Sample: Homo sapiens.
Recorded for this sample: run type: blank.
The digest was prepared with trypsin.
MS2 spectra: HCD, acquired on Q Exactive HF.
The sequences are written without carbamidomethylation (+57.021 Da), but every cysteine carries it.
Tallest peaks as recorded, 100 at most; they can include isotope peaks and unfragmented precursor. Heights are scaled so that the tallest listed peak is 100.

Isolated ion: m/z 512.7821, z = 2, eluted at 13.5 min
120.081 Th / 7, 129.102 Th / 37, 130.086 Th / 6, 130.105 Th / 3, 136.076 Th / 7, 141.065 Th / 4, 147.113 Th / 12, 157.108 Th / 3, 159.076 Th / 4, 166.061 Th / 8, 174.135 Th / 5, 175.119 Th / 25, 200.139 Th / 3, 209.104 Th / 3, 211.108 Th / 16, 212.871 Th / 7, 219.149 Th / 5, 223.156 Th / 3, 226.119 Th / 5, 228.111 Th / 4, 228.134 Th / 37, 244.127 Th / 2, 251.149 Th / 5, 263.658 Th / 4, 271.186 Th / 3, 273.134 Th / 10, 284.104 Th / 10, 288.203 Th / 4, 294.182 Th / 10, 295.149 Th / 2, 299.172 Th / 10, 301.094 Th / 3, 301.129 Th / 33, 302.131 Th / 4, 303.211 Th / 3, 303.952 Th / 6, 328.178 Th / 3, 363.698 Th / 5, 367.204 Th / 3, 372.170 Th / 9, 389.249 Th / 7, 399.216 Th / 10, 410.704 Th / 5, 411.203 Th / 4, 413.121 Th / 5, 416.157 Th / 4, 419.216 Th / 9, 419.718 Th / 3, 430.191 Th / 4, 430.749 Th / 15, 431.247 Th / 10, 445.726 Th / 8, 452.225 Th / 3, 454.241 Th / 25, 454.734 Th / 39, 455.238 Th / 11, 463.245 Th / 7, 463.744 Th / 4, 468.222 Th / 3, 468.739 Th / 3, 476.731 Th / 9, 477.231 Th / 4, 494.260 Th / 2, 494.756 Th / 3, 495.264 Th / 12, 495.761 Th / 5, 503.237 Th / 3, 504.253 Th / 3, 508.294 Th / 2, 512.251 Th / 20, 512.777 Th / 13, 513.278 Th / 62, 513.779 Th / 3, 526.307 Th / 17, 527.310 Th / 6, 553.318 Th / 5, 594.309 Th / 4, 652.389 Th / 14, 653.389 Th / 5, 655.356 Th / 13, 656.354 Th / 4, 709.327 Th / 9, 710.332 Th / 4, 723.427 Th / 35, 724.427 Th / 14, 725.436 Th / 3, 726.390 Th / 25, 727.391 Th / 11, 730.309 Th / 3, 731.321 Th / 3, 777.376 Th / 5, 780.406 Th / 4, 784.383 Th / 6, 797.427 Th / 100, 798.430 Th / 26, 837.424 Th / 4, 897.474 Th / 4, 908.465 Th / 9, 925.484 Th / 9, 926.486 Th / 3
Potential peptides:
1. VQAAEHTLR, near certain
Modifications: none | Calculated monoisotopic mass: 1023.5461 Da | Explained intensity: 46% | Protein match: Ubiquitin-like modifier-activating enzyme 5 (UBA5, Q9GZZ9) | Position in protein: 128-136 | Measured neutral mass: 1023.550 Da | Stretches of unproven order: none
Fragment annotation:
mz,ion
157.108,y1-H2O+
175.119,y1+
200.139,a2+
211.108,b2-NH3+
228.134,b2+
263.658,y4++
288.203,y2+
299.172,b3+
328.178,y5++
363.698,y6++
389.249,y3+
399.216,y7++
454.241,y8-H2O++
454.734,y8-NH3++
455.238,y8-NH3++ M+1
463.245,y8++
463.744,y8++ M+1
508.294,y4-H2O+
512.777,precursor++
526.307,y4+
527.310,y4+ M+1
655.356,y5+
656.354,y5+ M+1
726.390,y6+
727.391,y6+ M+1
780.406,y7-NH3+
797.427,y7+
798.430,y7+ M+1
908.465,y8-NH3+
925.484,y8+
926.486,y8+ M+1